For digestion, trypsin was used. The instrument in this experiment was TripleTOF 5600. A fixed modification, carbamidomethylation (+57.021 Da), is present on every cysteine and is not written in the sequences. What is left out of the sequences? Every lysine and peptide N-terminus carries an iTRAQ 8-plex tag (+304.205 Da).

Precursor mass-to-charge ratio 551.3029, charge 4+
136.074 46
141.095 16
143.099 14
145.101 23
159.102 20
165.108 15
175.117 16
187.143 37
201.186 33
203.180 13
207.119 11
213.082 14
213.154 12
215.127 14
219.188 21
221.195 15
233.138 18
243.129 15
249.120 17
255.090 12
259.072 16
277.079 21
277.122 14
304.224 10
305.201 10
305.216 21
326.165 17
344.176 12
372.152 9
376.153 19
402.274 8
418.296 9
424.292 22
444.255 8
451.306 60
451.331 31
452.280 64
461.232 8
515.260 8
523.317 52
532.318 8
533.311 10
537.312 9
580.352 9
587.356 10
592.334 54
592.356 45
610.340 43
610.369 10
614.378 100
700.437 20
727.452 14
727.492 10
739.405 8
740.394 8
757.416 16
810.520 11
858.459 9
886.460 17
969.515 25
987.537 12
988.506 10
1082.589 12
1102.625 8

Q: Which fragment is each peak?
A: {"imm Y": 136.07, "int VEM[Oxidation]": 376.15, "b1": 452.28, "b2": 523.32, "b3-H2O": 592.33, "y2": 614.38, "b4-H2O": 739.41, "b4": 757.42, "a5": 858.46, "b5": 886.46, "b7-H2O": 1082.59}

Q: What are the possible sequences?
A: FASFETIVEM[Oxidation]IYK
Certainty: 0.99

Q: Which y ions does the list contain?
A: y2.

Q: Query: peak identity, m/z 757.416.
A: m/z: 757.416 | Ion: b4 | Description: the first 4 residues (FASF), charge 1+

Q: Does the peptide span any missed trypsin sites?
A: No missed sites.